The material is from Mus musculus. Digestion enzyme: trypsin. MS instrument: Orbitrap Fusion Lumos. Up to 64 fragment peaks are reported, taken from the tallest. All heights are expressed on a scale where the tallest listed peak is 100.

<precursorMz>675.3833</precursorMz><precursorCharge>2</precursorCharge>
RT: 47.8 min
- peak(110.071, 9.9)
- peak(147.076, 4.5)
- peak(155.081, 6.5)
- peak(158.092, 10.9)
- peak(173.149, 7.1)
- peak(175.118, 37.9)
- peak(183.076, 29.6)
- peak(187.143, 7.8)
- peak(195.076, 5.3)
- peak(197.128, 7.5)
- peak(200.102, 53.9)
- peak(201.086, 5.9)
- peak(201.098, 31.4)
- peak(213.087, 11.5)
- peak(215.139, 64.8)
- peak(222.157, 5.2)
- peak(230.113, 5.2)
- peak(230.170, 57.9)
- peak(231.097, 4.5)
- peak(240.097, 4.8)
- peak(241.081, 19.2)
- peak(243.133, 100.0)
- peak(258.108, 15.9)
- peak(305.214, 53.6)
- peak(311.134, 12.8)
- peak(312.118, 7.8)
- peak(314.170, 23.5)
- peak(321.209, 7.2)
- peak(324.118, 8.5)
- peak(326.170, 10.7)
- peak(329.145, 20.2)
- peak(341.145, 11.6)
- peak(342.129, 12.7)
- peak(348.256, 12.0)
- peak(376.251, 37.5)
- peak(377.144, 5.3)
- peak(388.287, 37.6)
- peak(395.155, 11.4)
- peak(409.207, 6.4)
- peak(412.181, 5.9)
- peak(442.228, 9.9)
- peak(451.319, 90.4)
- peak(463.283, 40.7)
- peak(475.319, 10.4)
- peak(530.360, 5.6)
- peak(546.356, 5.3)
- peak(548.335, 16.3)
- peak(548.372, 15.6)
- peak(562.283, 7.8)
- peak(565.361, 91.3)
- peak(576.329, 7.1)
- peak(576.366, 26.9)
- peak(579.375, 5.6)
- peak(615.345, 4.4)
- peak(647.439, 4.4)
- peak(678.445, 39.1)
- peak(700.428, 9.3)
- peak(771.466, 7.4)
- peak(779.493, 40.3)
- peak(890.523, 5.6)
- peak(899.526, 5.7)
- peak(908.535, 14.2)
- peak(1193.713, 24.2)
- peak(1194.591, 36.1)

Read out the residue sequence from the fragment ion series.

The precursor ion (m/z 675.3833, charge 2+) has a neutral mass of 1348.752 Da.

y series read C-terminus first; origin at water plus a proton (19.018):
y1 451.319: +432.301 = K(+304.21)
y2 565.361: +114.042 = N
y3 678.445: +113.084 = L/I
y4 779.493: +101.048 = T
y5 908.535: +129.042 = E
Interval from the last y ion to the full peptide (MH+): 441.22 = an open gap

We read the b series from the N-terminus, starting from a proton (1.007):
b2 243.133: +242.126 = possibly E + L/I (order not shown)
b3 314.170: +71.037 = A
b4 442.228: +128.058 = Q

These singly charged ions give only part of the sequence: {242.126}AQETLNK(tmtpro). L is written for L/I.

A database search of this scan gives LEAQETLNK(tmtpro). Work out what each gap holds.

LE accounts for the 242.126 gap (calc. 242.127).
Total: 1348.752 Da calculated, 1348.752 Da from the precursor.

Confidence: 0.99
Ions assigned: a2 (215.139), b2 (243.133), intact tag (305.214), EAQ-18 internal (311.134), b3 (314.170), EAQ internal (329.145), b4 (442.228), y1 (451.319), y2-17 (548.335), y2 (565.361), y3 (678.445), y4 (779.493), y5-18 (890.523), y5 (908.535)